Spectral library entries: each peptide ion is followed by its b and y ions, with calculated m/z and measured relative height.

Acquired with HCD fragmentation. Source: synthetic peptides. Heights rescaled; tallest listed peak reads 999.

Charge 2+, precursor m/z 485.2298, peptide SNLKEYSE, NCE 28
{148.06, 999} y1
{202.08, 889} b2
{235.09, 681} y2
{315.17, 183} b3
{368.19, 7} b6++
{384.69, 12} y6++
{398.16, 51} y3
{411.70, 9} b7++
{441.71, 4} y7++
{443.26, 43} b4
{527.20, 41} y4
{572.30, 177} b5
{655.29, 457} y5
{735.37, 196} b6
{768.38, 404} y6
{822.40, 78} b7
{882.42, 25} y7

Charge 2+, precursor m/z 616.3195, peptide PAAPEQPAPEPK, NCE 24
{147.11, 56} y1
{169.10, 486} b2
{240.13, 999} b3
{244.17, 313} y2
{466.23, 38} b5
{470.26, 96} y4
{496.76, 425} y9++
{532.27, 517} y10++
{594.29, 208} b6
{638.35, 278} y6
{762.38, 66} b8
{766.41, 66} y7
{895.45, 46} y8
{988.47, 193} b10
{992.50, 968} y9
{1063.54, 312} y10
{1134.58, 105} y11

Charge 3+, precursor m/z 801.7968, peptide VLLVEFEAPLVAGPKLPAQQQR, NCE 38
{175.12, 67} y1
{213.16, 999} b2
{303.18, 25} y2
{326.24, 251} b3
{425.31, 9} b4
{431.24, 23} y3
{533.31, 11} y9++
{559.29, 22} y4
{561.82, 21} y10++
{597.34, 43} y11++
{630.33, 16} y5
{646.88, 54} y12++
{727.38, 306} y6
{751.94, 179} y14++
{787.46, 69} y15++
{840.47, 70} y7
{851.98, 26} y16++
{925.52, 23} y17++
{968.56, 15} y8
{990.04, 24} y18++
{1065.62, 125} y9
{1122.64, 216} y10
{1193.67, 229} y11
{1292.74, 68} y12
{1405.83, 33} y13
{1502.88, 104} y14
{1573.92, 16} y15

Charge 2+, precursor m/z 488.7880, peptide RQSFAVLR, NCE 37
{175.12, 999} y1
{260.14, 25} b4++
{285.17, 28} b2
{288.20, 64} y2
{295.66, 34} b5++
{345.19, 10} b6++
{372.20, 37} b3
{387.27, 43} y3
{401.73, 30} b7++
{458.31, 77} y4
{519.27, 119} b4
{590.30, 491} b5
{605.38, 87} y5
{689.37, 508} b6
{692.41, 319} y6
{802.46, 161} b7
{820.47, 309} y7

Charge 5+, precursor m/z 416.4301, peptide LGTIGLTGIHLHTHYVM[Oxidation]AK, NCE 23
{147.11, 51} y1
{171.11, 77} b2
{272.16, 53} b3
{314.16, 17} y5++
{382.69, 34} y6++
{385.24, 18} b4
{418.21, 76} y10+++
{433.22, 32} y7++
{442.27, 131} b5
{455.91, 45} y11+++
{474.92, 309} y12+++
{508.60, 999} y13+++
{546.29, 84} y14+++
{558.29, 111} y9++
{565.30, 136} y15+++
{602.99, 33} y16+++
{626.82, 89} y10++
{627.32, 97} y5
{711.87, 31} y12++
{762.39, 22} y13++

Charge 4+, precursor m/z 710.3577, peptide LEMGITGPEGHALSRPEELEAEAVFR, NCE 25
{175.12, 23} y1
{243.13, 658} b2
{322.19, 10} y2
{374.17, 38} b3
{431.20, 57} b4
{492.29, 96} y4
{544.28, 39} b5
{637.66, 24} y17+++
{645.32, 87} y11++
{645.33, 87} b6
{713.03, 160} y19+++
{732.03, 366} y20+++
{765.72, 751} y21+++
{766.89, 36} y13++
{803.41, 167} y22+++
{822.42, 596} y23+++
{823.43, 127} y14++
{823.92, 25} b16++
{866.10, 999} y24+++
{909.11, 73} y25+++
{927.48, 42} y16++
{955.99, 22} y17++
{1069.04, 74} y19++
{1097.55, 63} y20++
{1148.07, 55} y21++

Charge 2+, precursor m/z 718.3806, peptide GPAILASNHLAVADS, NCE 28
{106.05, 72} y1
{155.08, 306} b2
{221.08, 376} y2
{226.12, 999} b3
{292.11, 190} y3
{339.20, 743} b4
{391.18, 141} y4
{431.23, 48} b9++
{452.29, 298} b5
{462.22, 41} y5
{487.77, 104} b10++
{523.29, 266} b11++
{572.83, 198} b12++
{575.30, 23} y6
{605.82, 11} y12++
{608.35, 88} b13++
{610.36, 30} b7
{665.86, 126} b14++
{689.87, 9} y14++
{712.36, 47} y7
{724.40, 12} b8
{826.41, 62} y8
{861.46, 77} b9
{913.44, 230} y9
{974.54, 129} b10
{984.47, 513} y10
{1045.58, 449} b11
{1097.56, 669} y11
{1144.65, 344} b12
{1210.64, 119} y12
{1215.68, 132} b13
{1281.68, 67} y13
{1330.71, 13} b14

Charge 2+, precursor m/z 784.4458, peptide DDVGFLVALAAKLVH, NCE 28
{156.08, 999} y1
{255.15, 88} y2
{368.23, 118} y3
{387.15, 126} b4
{496.32, 74} y4
{517.84, 136} y10++
{534.22, 202} b5
{567.36, 118} y5
{591.37, 75} y11++
{619.88, 152} y12++
{638.40, 209} y6
{647.30, 150} b6
{669.42, 111} y13++
{746.37, 128} b7
{751.48, 273} y7
{822.52, 543} y8
{921.59, 490} y9
{1034.67, 308} y10
{1238.76, 99} y12
{1412.81, 199} b14

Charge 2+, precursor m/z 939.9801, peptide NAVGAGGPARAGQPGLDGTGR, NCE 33
{175.12, 111} y1
{186.09, 134} b2
{232.14, 46} y2
{285.16, 88} b3
{342.18, 42} b4
{390.21, 999} y4
{413.21, 31} b5
{505.24, 45} y5
{676.86, 30} y14++
{705.37, 45} y15++
{772.39, 203} y8
{847.44, 47} y19++
{851.45, 34} b10
{922.49, 94} b11
{957.47, 95} y10
{979.51, 30} b12
{1028.51, 97} y11
{1107.57, 162} b13
{1374.72, 51} b16
{1489.75, 774} b17

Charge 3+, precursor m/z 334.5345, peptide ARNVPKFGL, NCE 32
{132.10, 71} y1
{171.60, 8} b3++
{189.12, 42} y2
{228.15, 437} b2
{269.66, 4} b5++
{281.17, 50} y5++
{336.19, 69} y3
{342.19, 999} b3
{407.24, 12} b7++
{435.75, 43} b8++
{441.26, 141} b4
{464.29, 161} y4
{538.31, 19} b5
{561.34, 181} y5
{666.40, 17} b6

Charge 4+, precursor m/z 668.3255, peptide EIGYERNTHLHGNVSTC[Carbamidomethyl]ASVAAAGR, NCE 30
{175.12, 34} y1
{223.13, 11} y5++
{232.14, 47} y2
{243.13, 22} b2
{272.66, 20} y6++
{303.18, 120} y3
{374.21, 370} y4
{431.71, 20} b7++
{431.71, 20} y9++
{445.25, 999} y5
{482.23, 9} b8++
{482.24, 9} y10++
{540.93, 28} b14+++
{544.32, 258} y6
{550.76, 11} b9++
{569.94, 48} b15+++
{569.95, 48} y17+++
{603.63, 30} b16+++
{603.63, 30} y18+++
{607.30, 22} b10++
{631.35, 369} y7
{641.65, 16} y19+++
{656.97, 20} b17+++
{675.83, 37} b11++
{702.39, 176} y8
{709.66, 34} b19+++
{761.36, 118} b13++
{766.36, 20} b21+++
{810.90, 162} b14++
{854.41, 91} b15++
{854.42, 91} y17++
{862.42, 65} y9
{904.94, 87} b16++
{904.94, 87} y18++
{963.45, 36} b8
{963.47, 36} y10
{984.95, 63} b17++
{1020.47, 59} b18++
{1063.99, 68} b19++
{1100.51, 26} b9
{1213.60, 24} b10
{1214.58, 20} y23++

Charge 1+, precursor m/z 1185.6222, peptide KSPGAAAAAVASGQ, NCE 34
{147.08, 98} y1
{204.10, 96} y2
{216.13, 69} b2
{291.13, 123} y3
{313.19, 391} b3
{362.17, 207} y4
{441.25, 126} b5
{461.24, 93} y5
{512.28, 354} b6
{532.27, 94} y6
{583.32, 468} b7
{603.31, 60} y7
{654.36, 555} b8
{725.39, 999} b9
{824.46, 935} b10
{895.50, 420} b11
{970.50, 453} y12
{982.53, 190} b12
{1039.55, 98} b13
{1057.53, 71} y13

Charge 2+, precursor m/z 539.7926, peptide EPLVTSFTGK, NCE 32
{147.11, 148} y1
{204.13, 145} y2
{227.10, 315} b2
{270.14, 18} y5++
{305.18, 164} y3
{340.19, 140} b3
{439.26, 45} b4
{452.25, 109} y4
{475.27, 63} y9++
{539.28, 281} y5
{540.30, 476} b5
{627.33, 18} b6
{640.33, 999} y6
{739.40, 325} y7
{852.48, 312} y8

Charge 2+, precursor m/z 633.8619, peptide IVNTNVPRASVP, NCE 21
{116.07, 936} y1
{213.16, 290} b2
{526.80, 288} b10++
{576.33, 572} b11++
{626.36, 435} y6
{641.36, 340} b6
{725.43, 260} y7
{839.47, 204} y8
{940.52, 251} y9
{1052.58, 244} b10
{1054.56, 666} y10
{1151.65, 999} b11